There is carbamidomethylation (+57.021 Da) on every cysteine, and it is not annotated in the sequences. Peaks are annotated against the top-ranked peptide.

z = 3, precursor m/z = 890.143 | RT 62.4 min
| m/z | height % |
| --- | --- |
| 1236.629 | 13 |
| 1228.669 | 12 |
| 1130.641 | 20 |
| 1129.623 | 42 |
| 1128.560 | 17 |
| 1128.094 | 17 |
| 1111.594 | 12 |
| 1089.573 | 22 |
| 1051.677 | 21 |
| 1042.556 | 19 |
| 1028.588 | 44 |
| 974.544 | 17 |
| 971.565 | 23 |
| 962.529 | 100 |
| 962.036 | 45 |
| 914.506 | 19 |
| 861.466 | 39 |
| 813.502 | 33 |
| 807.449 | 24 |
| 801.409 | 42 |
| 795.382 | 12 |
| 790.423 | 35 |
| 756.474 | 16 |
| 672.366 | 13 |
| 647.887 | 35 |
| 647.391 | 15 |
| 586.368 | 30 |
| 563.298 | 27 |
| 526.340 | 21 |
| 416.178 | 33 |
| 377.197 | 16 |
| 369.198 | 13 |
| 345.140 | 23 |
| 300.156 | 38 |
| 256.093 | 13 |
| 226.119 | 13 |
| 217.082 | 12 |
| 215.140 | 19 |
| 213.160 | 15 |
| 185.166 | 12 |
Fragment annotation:
586.368: y6
756.474: y8
813.502: y9
971.565: y11
1028.588: y12
217.082: b2
345.140: b4
416.178: b5
256.093: b3-H2O
226.119: int PAG
Suggested sequence: DTGAAPAGFGPQGTVLVTGGTGGLGALVAR
Est. probability: 90%
Mods: none
Formula: C116H190N34O38
Explained intensity: 24%
Bonds covered: 8 of 29
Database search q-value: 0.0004
Measured neutral mass: 2667.407 Da

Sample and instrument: The sample originates from Streptomyces peucetius subsp. caesius. Proteins were subjected to digestion with trypsin. The peptide ions were fragmented by HCD; the mass spectrometer was Q Exactive HF.